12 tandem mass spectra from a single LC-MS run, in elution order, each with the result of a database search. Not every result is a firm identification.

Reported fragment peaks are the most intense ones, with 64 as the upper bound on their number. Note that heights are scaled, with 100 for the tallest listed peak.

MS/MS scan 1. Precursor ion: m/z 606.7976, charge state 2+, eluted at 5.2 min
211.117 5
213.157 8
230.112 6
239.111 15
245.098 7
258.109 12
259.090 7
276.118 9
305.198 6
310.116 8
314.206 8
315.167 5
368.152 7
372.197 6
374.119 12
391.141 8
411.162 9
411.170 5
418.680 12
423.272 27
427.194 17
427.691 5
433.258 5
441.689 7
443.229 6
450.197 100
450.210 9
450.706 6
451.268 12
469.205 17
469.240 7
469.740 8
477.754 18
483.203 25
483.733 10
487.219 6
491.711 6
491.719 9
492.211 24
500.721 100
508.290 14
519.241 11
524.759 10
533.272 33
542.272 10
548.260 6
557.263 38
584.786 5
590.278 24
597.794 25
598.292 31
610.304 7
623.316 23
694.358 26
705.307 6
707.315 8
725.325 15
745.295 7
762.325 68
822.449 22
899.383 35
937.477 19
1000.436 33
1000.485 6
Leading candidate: VITHGDAKDQE (90%)
Calculated monoisotopic mass: 1211.5782 Da
Identified fragments:
  213.157 b2
  258.109 y2-H2O
  259.090 y2-NH3
  276.118 y2
  310.116 int(HGD)
  314.206 b3
  315.167 int(DAK)
  374.119 y3-NH3
  391.141 y3
  411.162 int(THGD)
  423.272 a4
  433.258 b4-H2O
  441.689 y8-NH3++
  443.229 int(AKDQ)
  450.197 y8++
  451.268 b4
  469.240 b9++
  469.740 b9++ iso1
  491.711 y9-H2O++
  492.211 y9-NH3++
  500.721 y9++
  508.290 b5
  519.241 y4
  524.759 b10-NH3++
  533.272 b10++
  548.260 y10-H2O++
  557.263 y10++
  590.278 y5
  597.794 precursor-H2O++
  598.292 precursor-NH3++
  623.316 b6
  694.358 b7
  705.307 y6
  745.295 y7-NH3
  762.325 y7
  822.449 b8
  899.383 y8
  937.477 b9
  1000.436 y9

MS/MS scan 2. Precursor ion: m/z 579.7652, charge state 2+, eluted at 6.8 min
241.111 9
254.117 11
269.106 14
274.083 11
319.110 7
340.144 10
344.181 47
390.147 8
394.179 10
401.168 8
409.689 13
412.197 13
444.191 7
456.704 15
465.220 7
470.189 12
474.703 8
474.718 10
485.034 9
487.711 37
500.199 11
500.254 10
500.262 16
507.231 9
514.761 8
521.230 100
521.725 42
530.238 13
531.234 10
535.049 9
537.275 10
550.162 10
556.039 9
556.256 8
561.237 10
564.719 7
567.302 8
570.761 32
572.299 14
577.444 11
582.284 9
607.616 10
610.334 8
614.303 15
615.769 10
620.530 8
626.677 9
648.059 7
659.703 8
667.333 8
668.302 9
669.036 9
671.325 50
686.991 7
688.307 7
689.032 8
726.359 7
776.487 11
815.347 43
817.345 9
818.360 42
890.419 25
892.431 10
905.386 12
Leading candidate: HMSRSSEPEV (75%)
Identified fragments:
  241.111 a2
  269.106 b2
  344.181 y3
  401.168 int(SSEP)
  456.704 b8++
  521.230 b9++
  570.761 precursor-H2O++
  668.302 b6-H2O
  815.347 b7
  890.419 y8
Looks chimeric with: RGSQAGGGM[Oxidation]SSF/2 at m/z 579.26, with b5 500.254, b7 614.303, b8 671.325, b9 818.360, b10 905.386

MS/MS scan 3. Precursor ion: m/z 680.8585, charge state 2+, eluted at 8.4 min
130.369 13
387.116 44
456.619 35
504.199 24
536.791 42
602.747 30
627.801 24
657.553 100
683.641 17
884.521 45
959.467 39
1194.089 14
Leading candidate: unknown

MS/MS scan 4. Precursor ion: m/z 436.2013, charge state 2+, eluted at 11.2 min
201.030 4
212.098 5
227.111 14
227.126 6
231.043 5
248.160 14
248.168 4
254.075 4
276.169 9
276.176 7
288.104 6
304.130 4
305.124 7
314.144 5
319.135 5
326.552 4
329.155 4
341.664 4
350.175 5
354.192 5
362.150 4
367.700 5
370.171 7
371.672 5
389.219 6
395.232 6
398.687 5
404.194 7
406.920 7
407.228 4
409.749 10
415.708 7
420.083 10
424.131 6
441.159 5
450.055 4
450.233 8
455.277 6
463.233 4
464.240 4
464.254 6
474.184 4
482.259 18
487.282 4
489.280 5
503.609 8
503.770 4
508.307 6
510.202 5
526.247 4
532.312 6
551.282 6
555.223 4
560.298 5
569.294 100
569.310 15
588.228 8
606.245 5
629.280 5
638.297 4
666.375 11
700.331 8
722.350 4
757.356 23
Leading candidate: GGGMSSFKT (99%)
Calculated monoisotopic mass: 870.3906 Da; Protein: Seminal vesicle secretory protein 5 (Svs5, P30933); Protein positions: 106-114
Identified fragments:
  248.160 y2
  341.664 y6-H2O++
  370.171 y7-H2O++
  395.232 y3
  398.687 y8-H2O++
  450.233 int(SSFK)
  464.254 y4-H2O
  482.259 y4
  551.282 y5-H2O
  569.294 y5
  606.245 b7-H2O
  700.331 y6
  757.356 y7

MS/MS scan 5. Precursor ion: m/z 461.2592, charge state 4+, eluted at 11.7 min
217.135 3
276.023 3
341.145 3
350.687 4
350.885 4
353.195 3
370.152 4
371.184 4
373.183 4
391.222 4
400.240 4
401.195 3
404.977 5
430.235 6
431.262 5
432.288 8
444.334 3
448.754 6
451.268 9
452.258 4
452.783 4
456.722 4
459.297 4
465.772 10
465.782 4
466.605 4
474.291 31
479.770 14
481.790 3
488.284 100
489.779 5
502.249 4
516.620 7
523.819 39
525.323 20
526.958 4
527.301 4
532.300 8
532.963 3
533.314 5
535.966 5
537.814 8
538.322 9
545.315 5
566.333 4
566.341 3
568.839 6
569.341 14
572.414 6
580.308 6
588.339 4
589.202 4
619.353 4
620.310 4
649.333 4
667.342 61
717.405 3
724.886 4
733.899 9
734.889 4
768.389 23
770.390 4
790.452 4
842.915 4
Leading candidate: VHVRRVNNVTSERLY (98%)
Calculated monoisotopic mass: 1841.0020 Da; Protein: Nebulin (Neb, A0A571BF58); Protein positions: 5731-5745
Identified fragments:
  373.183 int(SER)
  431.262 b7++
  451.268 y3
  474.291 b4-H2O
  479.770 b8-NH3++
  488.284 b8++
  516.620 b13+++
  535.966 y13+++
  537.814 b9++
  580.308 y4
  588.339 b10++
  649.333 y5-H2O
  667.342 y5
  768.389 y6

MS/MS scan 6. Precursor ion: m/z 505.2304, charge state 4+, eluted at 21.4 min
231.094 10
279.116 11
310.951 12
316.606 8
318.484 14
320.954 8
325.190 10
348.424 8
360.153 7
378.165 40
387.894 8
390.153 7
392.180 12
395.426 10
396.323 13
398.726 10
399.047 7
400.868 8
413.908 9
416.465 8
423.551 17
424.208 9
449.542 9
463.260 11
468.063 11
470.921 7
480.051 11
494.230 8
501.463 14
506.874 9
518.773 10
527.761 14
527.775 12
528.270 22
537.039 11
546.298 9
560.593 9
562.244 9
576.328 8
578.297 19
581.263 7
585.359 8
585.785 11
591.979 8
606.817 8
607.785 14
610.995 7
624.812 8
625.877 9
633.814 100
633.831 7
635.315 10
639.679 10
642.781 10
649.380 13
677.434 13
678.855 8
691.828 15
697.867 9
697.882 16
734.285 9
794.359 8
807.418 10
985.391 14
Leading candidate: TEFMENCALDSFLRLND (55%)
Identified fragments:
  231.094 b2
  360.153 b3-H2O
  378.165 b3
  624.812 y11-H2O++
  633.814 y11++
  734.285 b6-H2O

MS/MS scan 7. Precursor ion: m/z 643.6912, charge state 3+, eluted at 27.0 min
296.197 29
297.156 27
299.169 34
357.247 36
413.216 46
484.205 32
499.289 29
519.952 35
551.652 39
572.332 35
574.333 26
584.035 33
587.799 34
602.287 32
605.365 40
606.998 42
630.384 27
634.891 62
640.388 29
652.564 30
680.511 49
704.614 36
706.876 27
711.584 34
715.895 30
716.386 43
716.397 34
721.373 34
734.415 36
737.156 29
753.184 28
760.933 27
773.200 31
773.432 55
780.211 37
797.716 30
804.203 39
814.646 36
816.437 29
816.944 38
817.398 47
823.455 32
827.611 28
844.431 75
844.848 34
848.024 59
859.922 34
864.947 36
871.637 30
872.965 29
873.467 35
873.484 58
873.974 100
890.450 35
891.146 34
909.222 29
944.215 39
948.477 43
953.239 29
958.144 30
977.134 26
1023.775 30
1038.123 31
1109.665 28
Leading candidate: ALNSLTGEFKGKYYPLK (40%)
Identified fragments:
  299.169 b3
  357.247 y3
  499.289 b5
  572.332 y9++
  706.876 y12-H2O++
  715.895 y12++
  716.397 y12++ iso1
  872.965 y15++
  873.467 y15++ iso1

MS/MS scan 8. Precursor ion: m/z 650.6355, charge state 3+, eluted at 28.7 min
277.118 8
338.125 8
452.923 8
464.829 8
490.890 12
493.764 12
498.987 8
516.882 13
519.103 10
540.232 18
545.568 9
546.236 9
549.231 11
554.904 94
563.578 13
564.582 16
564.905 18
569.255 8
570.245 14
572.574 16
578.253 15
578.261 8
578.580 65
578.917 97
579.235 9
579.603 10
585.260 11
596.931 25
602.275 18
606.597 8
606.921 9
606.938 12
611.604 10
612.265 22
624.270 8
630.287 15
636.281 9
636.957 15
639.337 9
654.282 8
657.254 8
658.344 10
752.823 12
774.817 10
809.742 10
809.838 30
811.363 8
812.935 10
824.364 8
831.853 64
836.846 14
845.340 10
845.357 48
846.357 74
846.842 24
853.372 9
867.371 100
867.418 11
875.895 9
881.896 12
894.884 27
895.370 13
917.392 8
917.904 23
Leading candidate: no peptide assigned

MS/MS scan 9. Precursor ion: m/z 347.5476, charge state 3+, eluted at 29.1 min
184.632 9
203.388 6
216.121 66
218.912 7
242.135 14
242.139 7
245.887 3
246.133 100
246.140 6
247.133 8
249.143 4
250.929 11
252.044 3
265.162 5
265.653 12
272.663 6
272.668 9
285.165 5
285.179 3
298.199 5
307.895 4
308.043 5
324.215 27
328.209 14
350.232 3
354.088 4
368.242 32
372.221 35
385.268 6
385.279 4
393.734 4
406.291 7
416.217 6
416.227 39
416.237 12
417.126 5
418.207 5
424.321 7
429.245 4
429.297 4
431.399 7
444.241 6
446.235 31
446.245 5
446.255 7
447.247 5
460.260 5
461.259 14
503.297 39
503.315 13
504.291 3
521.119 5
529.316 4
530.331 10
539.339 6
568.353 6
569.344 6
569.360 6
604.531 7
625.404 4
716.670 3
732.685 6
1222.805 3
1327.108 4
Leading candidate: unidentified

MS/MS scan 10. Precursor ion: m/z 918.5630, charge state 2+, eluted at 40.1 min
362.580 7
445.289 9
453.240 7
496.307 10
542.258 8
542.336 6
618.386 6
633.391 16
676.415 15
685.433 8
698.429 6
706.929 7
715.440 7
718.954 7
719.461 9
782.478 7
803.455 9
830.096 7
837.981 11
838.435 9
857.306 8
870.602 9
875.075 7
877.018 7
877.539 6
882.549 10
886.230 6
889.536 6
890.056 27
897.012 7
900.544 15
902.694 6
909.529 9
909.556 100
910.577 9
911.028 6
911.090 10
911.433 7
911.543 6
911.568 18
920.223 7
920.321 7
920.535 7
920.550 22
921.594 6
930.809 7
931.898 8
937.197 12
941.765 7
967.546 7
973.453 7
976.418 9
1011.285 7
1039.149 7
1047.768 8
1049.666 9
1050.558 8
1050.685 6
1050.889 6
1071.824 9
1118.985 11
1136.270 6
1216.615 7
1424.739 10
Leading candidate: unknown

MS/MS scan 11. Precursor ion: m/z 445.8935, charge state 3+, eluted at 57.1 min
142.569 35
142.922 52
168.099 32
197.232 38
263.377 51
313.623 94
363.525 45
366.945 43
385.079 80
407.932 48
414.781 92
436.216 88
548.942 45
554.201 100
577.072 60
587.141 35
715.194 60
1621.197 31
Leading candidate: QDALRFAMDVIG (30%)
Identified fragments: none

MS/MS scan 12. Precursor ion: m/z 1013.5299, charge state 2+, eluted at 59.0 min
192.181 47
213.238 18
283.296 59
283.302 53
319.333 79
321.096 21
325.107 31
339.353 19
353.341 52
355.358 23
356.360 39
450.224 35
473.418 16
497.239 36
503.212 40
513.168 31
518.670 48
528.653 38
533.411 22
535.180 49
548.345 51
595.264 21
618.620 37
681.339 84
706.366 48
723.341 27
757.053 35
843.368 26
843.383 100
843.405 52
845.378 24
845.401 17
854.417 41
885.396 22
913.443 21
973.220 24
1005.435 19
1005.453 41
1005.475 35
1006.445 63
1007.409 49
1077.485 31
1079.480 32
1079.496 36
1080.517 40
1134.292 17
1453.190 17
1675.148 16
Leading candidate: unidentified

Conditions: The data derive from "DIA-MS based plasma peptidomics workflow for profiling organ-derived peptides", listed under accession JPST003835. Organism(s): Mus musculus. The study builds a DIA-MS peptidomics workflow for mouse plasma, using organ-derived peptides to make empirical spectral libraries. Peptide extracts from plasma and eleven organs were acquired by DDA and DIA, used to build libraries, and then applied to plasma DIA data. Sample details: material: muscle; extract: endogenous peptide extract. Protease: none. The instrument in this experiment was timsTOF HT.